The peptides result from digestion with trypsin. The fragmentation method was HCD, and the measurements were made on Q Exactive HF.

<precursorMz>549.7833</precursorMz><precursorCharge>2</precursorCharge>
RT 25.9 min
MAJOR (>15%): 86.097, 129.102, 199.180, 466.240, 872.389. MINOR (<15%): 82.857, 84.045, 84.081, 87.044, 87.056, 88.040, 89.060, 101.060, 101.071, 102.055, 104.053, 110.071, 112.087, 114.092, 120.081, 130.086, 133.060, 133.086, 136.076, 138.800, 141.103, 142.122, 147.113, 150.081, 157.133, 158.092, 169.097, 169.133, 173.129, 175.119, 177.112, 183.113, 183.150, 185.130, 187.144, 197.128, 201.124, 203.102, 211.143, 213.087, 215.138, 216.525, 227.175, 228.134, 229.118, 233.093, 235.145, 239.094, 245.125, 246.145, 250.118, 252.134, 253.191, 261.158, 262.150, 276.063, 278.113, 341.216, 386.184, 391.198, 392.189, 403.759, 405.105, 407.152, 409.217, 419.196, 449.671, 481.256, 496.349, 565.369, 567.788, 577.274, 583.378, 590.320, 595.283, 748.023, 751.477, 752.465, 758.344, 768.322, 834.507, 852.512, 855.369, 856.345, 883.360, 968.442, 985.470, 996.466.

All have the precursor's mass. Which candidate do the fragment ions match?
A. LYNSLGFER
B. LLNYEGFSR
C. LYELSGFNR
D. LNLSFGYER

Select B (LLNYEGFSR). In terms of matched b and y ions, the counts are 3 for A, 10 for B, 2 for C and 5 for D.

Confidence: 99%
Fragment ions:
* 86.097 = imm(L/I)
* 872.389 = y7
* 199.180 = a2
* 466.240 = y4
* 136.076 = imm(Y)
* 595.283 = y5
* 758.344 = y6
* 227.175 = b2
* 120.081 = imm(F)
* 175.119 = y1
* 855.369 = y7-NH3
* 250.118 = int. NY-CO
* 87.056 = imm(N)
* 985.470 = y8
* 228.134 = int. LN
* 245.125 = y2-NH3
* 341.216 = b3
* 84.045 = imm(E-H2O)
* 278.113 = int. NY
* 577.274 = y5-H2O
* 391.198 = int. LNY
* 112.087 = imm(R-NH3)
* 102.055 = imm(E)
* 409.217 = y3
* 262.150 = y2
* 407.152 = int. NYE
* 968.442 = y8-NH3
* 158.092 = y1-NH3
* 392.189 = y3-NH3